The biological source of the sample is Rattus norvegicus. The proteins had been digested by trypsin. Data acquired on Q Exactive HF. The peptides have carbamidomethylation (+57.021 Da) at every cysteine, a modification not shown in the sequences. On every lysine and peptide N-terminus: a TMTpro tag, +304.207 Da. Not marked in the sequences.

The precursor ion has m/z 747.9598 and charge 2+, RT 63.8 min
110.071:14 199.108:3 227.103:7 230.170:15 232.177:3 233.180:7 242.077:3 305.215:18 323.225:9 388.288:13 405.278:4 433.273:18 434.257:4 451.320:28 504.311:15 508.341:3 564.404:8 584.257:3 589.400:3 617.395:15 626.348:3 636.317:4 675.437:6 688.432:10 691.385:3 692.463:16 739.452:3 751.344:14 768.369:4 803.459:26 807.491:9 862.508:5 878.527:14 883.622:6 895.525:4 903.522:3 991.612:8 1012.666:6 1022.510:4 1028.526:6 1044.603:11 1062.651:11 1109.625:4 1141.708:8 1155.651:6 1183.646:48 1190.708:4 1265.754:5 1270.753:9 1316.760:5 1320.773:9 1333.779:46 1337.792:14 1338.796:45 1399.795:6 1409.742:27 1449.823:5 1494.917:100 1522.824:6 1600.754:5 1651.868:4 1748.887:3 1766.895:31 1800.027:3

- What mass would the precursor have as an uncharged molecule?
  1493.905 Da. Working: subtract the proton mass 1.00728 from the m/z, then multiply by 2.

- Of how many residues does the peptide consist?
  It contains 8 residues.

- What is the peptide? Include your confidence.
  QALADQLK, probability 99%

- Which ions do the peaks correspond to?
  {"305.215": "cleaved tag", "405.278": "a1", "433.273": "b1", "451.320": "y1", "504.311": "b2", "564.404": "y2", "589.400": "a3", "617.395": "b3", "675.437": "y3-17", "688.432": "b4", "692.463": "y3", "739.452": "prec-17^2+", "803.459": "b5", "807.491": "y4", "878.527": "y5", "991.612": "y6", "1044.603": "b7", "1062.651": "y7", "1494.917": "prec"}

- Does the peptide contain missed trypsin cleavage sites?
  None.